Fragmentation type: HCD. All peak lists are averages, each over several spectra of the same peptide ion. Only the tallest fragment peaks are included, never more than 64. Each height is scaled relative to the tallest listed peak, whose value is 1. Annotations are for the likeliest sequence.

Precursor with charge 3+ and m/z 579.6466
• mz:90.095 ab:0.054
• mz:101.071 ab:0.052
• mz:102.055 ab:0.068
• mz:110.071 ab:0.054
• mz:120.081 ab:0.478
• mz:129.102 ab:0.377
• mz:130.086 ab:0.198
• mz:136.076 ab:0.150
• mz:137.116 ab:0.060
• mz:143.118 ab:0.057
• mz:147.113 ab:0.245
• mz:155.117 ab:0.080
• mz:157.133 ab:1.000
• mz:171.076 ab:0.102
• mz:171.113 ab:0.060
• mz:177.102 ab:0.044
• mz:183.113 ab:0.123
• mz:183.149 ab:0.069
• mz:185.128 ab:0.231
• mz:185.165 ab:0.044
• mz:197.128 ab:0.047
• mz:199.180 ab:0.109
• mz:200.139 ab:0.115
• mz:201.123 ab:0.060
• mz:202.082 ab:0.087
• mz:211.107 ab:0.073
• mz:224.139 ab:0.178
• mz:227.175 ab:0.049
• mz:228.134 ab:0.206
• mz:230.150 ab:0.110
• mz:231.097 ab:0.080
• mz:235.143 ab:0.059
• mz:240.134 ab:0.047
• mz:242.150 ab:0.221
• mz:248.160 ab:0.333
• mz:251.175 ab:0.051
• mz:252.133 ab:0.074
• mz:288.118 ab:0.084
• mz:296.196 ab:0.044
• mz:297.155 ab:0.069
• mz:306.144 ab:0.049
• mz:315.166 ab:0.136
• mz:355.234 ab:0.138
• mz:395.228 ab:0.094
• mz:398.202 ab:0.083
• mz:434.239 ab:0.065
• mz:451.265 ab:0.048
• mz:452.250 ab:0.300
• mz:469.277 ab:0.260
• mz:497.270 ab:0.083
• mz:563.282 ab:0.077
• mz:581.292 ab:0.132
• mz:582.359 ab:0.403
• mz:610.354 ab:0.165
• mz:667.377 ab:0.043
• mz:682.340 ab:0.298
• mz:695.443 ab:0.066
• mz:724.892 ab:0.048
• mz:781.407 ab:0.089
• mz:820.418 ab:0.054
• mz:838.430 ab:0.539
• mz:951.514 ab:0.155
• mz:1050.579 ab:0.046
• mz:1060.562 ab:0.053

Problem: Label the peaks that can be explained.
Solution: y1 (147.11); y2 (248.16); y3 (395.23); y4 (452.25); y5 (581.29); y6 (682.34); y7 (781.41); y8 (838.43); y9 (951.51); y10 (1050.58); b2 (242.15); b3 (355.23); b4 (469.28); y1-H2O (129.10); y1-NH3 (130.09); y2-H2O (230.15); y4-H2O (434.24); y5-H2O (563.28); y8-H2O (820.42); b2-H2O (224.14); b4-H2O (451.27); a1 (101.07); IG-CO internal (143.12); IG internal (171.11); VT-H2O internal (183.11); LL-CO internal (199.18); LN-CO internal (200.14); VT internal (201.12); NS internal (202.08); LL internal (227.18); LN internal (228.13); TE internal (231.10); TEG internal (288.12); LNS-H2O internal (297.16); GFT internal (306.14); LNS internal (315.17); imm(E) (102.06); imm(F) (120.08)

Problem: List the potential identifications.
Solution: (cam)-ALLNSMVIGVTEGFTK [0.99]

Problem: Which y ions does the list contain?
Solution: y1, y2, y3, y4, y5, y6, y7, y8, y9 and y10.